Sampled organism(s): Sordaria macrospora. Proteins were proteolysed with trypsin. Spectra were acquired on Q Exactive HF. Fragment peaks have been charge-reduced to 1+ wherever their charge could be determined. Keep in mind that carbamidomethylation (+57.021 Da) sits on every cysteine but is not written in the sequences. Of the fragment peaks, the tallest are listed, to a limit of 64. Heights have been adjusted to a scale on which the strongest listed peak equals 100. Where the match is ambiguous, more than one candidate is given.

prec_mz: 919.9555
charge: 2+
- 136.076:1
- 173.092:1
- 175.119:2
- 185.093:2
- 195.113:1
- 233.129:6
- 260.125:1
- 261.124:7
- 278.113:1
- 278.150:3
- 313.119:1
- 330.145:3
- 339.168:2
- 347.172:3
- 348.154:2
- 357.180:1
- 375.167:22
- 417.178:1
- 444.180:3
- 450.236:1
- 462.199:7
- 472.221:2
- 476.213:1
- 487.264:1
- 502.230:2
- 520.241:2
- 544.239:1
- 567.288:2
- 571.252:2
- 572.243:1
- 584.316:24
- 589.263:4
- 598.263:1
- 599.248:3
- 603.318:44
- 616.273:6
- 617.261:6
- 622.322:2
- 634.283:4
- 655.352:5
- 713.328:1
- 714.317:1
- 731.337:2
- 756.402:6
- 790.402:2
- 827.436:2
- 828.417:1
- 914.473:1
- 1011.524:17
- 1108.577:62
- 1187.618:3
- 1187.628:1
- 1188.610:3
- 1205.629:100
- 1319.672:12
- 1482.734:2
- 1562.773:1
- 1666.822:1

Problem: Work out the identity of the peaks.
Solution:
  175.119 y1
  487.264 y4
  584.316 y5
  655.352 y6
  756.402 y7
  827.436 y8
  914.473 y9
  1011.524 y10
  1108.577 y11
  1205.629 y12
  603.318 y12^2
  1319.672 y13
  1482.734 y14
  790.402 y15^2
  1666.822 y16
  173.092 b2
  260.125 b3
  357.180 b4
  520.241 b5
  634.283 b6
  731.337 b7
  567.288 y5-17
  1187.618 y12-18
  1188.610 y12-17
  1562.773 y15-17
  339.168 b4-18
  502.230 b5-18
  616.273 b6-18
  617.261 b6-17
  713.328 b7-18
  714.317 b7-17
  185.093 int(SP)
  195.113 int(PP)
  233.129 int(PY-28)
  261.124 int(PY)
  278.113 int(YN)
  330.145 int(SPY-18)
  348.154 int(SPY)
  375.167 int(PYN)
  450.236 int(PPPSA)
  462.199 int(SPYN)
  472.221 int(PYNP)
  136.076 immonium Y

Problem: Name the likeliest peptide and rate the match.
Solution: TASPYNPPPSATAPPTNR
Posterior probability: 99%
Other contenders: n/a

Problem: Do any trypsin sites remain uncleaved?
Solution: No missed cleavages.